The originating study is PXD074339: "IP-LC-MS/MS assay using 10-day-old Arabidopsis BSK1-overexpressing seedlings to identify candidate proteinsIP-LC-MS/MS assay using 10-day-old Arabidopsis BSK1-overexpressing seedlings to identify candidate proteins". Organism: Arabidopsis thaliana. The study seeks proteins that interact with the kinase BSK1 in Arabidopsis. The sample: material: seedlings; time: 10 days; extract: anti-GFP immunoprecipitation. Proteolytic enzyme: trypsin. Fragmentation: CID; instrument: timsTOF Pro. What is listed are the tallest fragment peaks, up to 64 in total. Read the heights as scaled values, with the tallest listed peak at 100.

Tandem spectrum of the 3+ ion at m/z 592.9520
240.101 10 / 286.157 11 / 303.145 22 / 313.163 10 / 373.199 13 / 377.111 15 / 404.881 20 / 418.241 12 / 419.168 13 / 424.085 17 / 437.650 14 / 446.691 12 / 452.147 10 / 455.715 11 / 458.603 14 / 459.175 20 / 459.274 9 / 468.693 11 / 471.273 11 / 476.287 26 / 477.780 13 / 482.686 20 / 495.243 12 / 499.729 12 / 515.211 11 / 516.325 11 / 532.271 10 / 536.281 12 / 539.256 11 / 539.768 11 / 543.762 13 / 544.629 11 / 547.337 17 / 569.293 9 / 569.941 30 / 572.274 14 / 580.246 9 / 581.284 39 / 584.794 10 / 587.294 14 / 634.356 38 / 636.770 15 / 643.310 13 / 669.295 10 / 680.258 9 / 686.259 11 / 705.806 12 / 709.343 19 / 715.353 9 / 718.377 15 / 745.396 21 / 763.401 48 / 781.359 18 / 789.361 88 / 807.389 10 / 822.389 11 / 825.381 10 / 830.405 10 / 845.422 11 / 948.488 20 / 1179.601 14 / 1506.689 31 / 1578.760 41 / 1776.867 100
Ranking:
* AKAAEQDDGQESANKSK, fairly confident, 90%
Mods: none
Calculated monoisotopic mass: 1775.8286 Da
Precursor error: +3.1 ppm
Matched intensity: 25%
Cleavages seen: 6 of 16
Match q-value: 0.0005
Order not shown by the fragments: A1-K2, A4-D8, G9-Q10, S12-A13, N14-K17
Assigned peaks:
476.287  y4
634.356  y6
763.401  y7
948.488  y9
1506.689  y14
789.361  y15 2+
745.396  y7-H2O
373.199  y7-H2O 2+